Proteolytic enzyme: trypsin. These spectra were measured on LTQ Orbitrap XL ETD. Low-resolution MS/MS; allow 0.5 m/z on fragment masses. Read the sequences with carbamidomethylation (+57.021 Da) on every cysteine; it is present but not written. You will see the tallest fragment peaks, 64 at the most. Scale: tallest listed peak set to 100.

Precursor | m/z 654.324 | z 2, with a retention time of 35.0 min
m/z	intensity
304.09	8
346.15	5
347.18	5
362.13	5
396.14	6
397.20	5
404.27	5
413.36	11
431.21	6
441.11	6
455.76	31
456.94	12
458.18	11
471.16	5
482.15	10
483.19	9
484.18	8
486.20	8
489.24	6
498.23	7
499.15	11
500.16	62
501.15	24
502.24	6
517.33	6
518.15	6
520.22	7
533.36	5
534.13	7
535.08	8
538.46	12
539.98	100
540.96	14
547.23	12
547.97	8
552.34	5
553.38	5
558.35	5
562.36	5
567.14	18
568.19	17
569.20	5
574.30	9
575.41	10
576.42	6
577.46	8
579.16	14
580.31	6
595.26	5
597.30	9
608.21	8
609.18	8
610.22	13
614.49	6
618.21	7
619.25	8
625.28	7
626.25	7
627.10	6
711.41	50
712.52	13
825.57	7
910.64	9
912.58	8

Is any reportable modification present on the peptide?
No, none.

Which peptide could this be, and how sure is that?
TMYSNPPITGAR (99%)

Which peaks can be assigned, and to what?
711.41: y7; 579.16: b5-H2O; 712.52: y7 iso1; 538.46: y10^2; 413.36: y8^2; 597.30: b5; 912.58: y9; 825.57: y8; 396.14: b3; 517.33: y5; 614.49: y6; 404.27: y4

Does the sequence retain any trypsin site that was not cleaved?
It has none.

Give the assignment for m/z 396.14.
m/z 396.14, ion b3, the first 3 residues (TMY), charge 1+.

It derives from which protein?
aspartate transaminase (TCDM_00869, V5BVY2), residues 302 to 313.